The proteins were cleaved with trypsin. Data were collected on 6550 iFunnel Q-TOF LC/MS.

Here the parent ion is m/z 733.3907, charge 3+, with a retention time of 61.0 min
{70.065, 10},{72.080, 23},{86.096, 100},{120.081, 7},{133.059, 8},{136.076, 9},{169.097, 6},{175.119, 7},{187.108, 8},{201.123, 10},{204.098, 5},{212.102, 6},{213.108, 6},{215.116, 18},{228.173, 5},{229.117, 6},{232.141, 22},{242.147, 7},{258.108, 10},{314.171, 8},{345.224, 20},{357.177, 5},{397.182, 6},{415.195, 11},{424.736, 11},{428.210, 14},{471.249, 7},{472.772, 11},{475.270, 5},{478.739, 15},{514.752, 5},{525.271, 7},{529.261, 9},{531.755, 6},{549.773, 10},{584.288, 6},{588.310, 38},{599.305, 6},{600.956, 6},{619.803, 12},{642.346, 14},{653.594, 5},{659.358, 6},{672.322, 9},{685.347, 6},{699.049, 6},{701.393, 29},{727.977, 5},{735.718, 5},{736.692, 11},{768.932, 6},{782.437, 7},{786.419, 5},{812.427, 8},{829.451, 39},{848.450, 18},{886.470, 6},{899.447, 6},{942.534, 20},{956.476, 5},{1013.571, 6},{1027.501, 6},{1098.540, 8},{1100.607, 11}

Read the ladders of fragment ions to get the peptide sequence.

Converting the precursor at m/z 733.3907 (3+) to neutral mass gives 2197.150 Da.

Starting from water plus a proton (19.018), the y series reads from the C-terminus:
y1 175.119: +156.101 = R
y2 232.141: +57.022 = G
y3 345.224: +113.083 = L/I
y5 588.310: +243.086 = possibly D + Q, or E + N, or G + W (order not shown)
y6 701.393: +113.083 = L/I
y7 829.451: +128.058 = Q
y8 942.534: +113.083 = L/I
y9 1013.571: +71.037 = A
y10 1100.607: +87.036 = S
Last y ion to MH+: 1097.55 = an open gap

b series | from N-terminus | start H+ (1.007):
b(n) 314.171: +313.164 = an open gap
b(n) 428.210: +114.039 = N
b(n) 529.261: +101.051 = T
b(n) 642.346: +113.085 = L/I
b(n) 899.447: +257.101 = possibly A + W, or C(+57.02) + P, or E + Q (order not shown)
b(n) 956.476: +57.029 = G
b(n) 1027.501: +71.025 = A
b(n) 1098.540: +71.039 = A

The steps fix [gap 313.164]NTL[gap 257.101]GAASALQL[gap 243.086]LGR, where a mass stands for residues that they leave open. L stands for leucine or isoleucine, which have the same mass.

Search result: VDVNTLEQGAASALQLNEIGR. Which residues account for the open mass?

- VDV: calculated 313.164, observed 313.164
- EQ: calculated 257.101, observed 257.101
- NE: calculated 243.086, observed 243.086
The whole peptide comes to 2197.134 Da, against 2197.150 measured.

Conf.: 0.90
Annotated peaks: imm(V) (72.080), imm(L/I) (86.096), y1 (175.119), a2 (187.108), y2-NH3 (215.116), y2 (232.141), internal-LQ (242.147), internal-EQ (258.108), b3 (314.171), y3 (345.224), internal-LNE (357.177), b4 (428.210), b5 (529.261), y5 (588.310), b6 (642.346), y6 (701.393), y7-NH3 (812.427), y7 (829.451), b8 (899.447), y8 (942.534), b9 (956.476), y9 (1013.571), b10 (1027.501), b11 (1098.540), y10 (1100.607)